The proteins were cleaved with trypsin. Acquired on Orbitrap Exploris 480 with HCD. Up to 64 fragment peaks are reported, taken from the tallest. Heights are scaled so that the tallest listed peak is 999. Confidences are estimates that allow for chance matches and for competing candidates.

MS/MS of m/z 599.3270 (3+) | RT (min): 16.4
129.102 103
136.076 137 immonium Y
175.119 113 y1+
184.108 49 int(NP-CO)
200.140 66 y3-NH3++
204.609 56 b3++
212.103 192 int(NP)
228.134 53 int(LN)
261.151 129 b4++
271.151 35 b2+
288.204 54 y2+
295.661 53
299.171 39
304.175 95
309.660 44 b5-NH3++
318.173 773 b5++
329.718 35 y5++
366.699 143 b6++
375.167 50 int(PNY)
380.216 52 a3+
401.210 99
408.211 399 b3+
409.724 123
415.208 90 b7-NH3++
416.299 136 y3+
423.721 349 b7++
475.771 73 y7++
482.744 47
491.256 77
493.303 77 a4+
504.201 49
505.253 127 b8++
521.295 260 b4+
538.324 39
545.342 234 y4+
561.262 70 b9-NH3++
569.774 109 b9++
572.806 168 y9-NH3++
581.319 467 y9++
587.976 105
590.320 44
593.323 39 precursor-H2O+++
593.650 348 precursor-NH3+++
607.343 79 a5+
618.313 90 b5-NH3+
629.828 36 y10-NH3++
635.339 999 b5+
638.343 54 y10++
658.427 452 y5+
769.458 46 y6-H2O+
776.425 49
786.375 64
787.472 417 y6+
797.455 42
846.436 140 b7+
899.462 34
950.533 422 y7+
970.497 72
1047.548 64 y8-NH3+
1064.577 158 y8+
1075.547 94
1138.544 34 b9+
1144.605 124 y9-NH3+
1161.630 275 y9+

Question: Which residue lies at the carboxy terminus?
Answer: R, arginine.

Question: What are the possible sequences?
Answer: RNHLNPNYELEKLR [confident]

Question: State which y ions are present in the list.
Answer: y1, y2, y3, y4, y5, y6, y7, y8, y9 and y10.

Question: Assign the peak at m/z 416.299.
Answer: m/z 416.299 = y3+; the last 3 residues (KLR), charge 1+.